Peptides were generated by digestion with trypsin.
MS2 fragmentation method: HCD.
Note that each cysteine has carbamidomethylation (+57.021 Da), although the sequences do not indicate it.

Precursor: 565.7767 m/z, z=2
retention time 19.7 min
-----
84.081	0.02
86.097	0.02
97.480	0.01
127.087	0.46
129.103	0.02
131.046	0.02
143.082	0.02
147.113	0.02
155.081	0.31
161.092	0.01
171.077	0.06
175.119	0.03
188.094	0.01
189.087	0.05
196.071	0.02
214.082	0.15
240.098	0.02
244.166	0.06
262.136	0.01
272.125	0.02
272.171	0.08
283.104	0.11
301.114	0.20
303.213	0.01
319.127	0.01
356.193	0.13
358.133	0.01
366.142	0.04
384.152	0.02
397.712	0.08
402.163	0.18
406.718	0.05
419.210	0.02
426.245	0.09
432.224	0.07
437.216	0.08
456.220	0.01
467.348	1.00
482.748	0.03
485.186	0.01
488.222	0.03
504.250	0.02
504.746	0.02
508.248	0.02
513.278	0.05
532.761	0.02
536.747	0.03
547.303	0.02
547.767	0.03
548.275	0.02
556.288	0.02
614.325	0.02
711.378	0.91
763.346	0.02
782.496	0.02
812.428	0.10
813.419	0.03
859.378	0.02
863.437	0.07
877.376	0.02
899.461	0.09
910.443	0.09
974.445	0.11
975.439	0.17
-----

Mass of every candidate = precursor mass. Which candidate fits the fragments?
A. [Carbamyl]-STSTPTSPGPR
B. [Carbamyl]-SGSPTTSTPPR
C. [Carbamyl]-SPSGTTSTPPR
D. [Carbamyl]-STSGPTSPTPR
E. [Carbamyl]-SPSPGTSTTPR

The answer is A. Matches among the b and y ions: 13 for A, 4 for B, 4 for C, 8 for D and 4 for E.

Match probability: 99%
Peaks accounted for:
127.087	PG-CO internal
131.046	b1
155.081	PG internal
161.092	TS-CO internal
171.077	TS-H2O internal
175.119	y1
189.087	TS internal
214.082	b2-H2O
272.171	y2
301.114	b3-H2O
319.127	b3
356.193	y7^2
397.712	y8-H2O^2
402.163	b4-H2O
406.718	y8^2
426.245	y4
513.278	y5
614.325	y6
711.378	y7
812.428	y8
859.378	b9
899.461	y9